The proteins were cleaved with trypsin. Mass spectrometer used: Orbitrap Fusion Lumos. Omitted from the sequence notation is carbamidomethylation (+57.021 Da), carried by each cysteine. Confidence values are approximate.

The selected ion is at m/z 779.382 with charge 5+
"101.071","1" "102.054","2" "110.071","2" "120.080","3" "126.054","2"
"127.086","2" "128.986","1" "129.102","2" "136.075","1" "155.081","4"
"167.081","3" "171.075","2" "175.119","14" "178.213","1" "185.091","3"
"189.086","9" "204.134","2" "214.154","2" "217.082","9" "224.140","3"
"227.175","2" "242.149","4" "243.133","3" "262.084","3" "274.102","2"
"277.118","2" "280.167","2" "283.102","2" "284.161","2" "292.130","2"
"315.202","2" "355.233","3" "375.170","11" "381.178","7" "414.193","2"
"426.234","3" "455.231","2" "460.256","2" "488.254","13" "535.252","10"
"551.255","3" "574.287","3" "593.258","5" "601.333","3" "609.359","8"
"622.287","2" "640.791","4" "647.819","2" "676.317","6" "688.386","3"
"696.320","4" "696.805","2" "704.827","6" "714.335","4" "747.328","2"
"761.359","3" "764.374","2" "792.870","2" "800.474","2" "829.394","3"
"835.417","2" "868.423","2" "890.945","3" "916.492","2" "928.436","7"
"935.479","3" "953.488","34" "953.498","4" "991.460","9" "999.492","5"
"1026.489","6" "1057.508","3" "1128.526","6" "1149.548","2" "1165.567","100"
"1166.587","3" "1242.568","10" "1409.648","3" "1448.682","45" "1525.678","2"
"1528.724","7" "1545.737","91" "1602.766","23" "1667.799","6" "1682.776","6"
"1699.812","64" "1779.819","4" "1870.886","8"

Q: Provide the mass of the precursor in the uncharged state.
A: Evaluating 5 × (m/z − 1.00728) gives 3891.874 Da.

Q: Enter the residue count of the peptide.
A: Residues: 38.

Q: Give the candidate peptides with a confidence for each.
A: SEGTFGIHVAENPSIQLLEGNPGPPADPDGGPRPQADR (prob. 99%)

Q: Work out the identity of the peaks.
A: y1 = 175.119 | y9 = 953.488 | y11 = 1165.567 | y12 2+ = 640.791 | y13 2+ = 676.317 | y14 = 1448.682 | y15 = 1545.737 | y16 = 1602.766 | y17 = 1699.812 | y19 = 1870.886 | b2 = 217.082 | b3 = 274.102 | b8 = 829.394 | b9 = 928.436 | b10 = 999.492 | b11 = 1128.526 | b12 = 1242.568 | b16 = 1667.799 | b17 2+ = 890.945 | y9-H2O = 935.479 | y11-H2O 2+ = 574.287 | y15-NH3 = 1528.724 | y15-H2O 2+ = 764.374 | y16-H2O 2+ = 792.870 | y17-NH3 = 1682.776 | y20-H2O 2+ = 991.460 | b14-NH3 = 1409.648 | b14-H2O 2+ = 704.827 | b15-H2O 2+ = 761.359 | a2 = 189.086 | int(PG-CO) = 127.086 | int(PG) = 155.081 | int(PS-H2O) = 167.081 | int(PS) = 185.091 | int(IQ-CO) = 214.154 | int(LL) = 227.175 | int(IQ) = 242.149 | int(LE) = 243.133 | int(IQL) = 355.233 | int(PPAD) = 381.178 | int(PSIQ) = 426.234 | int(PGPPAD) = 535.252 | int(PPADPD) = 593.258 | Q immonium = 101.071 | E immonium = 102.054 | H immonium = 110.071 | F immonium = 120.080